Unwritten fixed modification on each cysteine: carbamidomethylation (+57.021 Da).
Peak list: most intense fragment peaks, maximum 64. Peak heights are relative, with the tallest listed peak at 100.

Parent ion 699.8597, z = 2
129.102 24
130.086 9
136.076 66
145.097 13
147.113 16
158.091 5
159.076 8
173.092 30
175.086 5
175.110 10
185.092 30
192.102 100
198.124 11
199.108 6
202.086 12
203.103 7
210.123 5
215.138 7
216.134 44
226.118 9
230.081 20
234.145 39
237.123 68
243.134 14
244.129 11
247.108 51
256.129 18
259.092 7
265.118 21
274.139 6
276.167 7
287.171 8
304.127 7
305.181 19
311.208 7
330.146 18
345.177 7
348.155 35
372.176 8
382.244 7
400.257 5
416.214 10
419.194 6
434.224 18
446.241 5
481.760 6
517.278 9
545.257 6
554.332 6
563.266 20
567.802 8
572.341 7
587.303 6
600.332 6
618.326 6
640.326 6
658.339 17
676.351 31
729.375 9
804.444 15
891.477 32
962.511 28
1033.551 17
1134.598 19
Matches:
- YTTAASKLEEASK | confident
Chemical formula: C60H99N15O23
Mass error: +0.7 ppm
Intensity explained: 76%
Cleavages seen: 12 of 12
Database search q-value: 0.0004
Ion assignments:
m/z 129.102: y1-H2O
m/z 130.086: y1-NH3
m/z 136.076: Y immonium
m/z 145.097: internal TA-CO
m/z 147.113: y1
m/z 159.076: internal AS
m/z 173.092: internal TA
m/z 185.092: internal TT-H2O
m/z 203.103: internal TT
m/z 215.138: internal LE-CO
m/z 216.134: y2-H2O
m/z 226.118: internal TAA-H2O
m/z 234.145: y2
m/z 237.123: a2
m/z 243.134: internal LE
m/z 244.129: internal TAA
m/z 247.108: b2-H2O
m/z 256.129: internal TTA-H2O
m/z 259.092: internal EE
m/z 265.118: b2
m/z 274.139: internal TTA
m/z 287.171: y3-H2O
m/z 305.181: y3
m/z 345.177: internal TTAA
m/z 348.155: b3-H2O
m/z 372.176: internal LEE
m/z 400.257: internal ASKL
m/z 416.214: y4-H2O
m/z 419.194: b4-H2O
m/z 434.224: y4
m/z 446.241: y8(2+)
m/z 481.760: y9(2+)
m/z 517.278: y10(2+)
m/z 545.257: y5-H2O
m/z 563.266: y5
m/z 567.802: y11(2+)
m/z 618.326: y12(2+)
m/z 658.339: y6-H2O
m/z 676.351: y6
m/z 804.444: y7
m/z 891.477: y8
m/z 962.511: y9
m/z 1033.551: y10
m/z 1134.598: y11

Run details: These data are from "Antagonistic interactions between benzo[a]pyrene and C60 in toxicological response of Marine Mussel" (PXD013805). The sample originates from Mytilus galloprovincialis. Sample details: material: digestive gland. The proteins were cleaved with trypsin. Tandem mass spectra were obtained on LTQ Orbitrap Velos.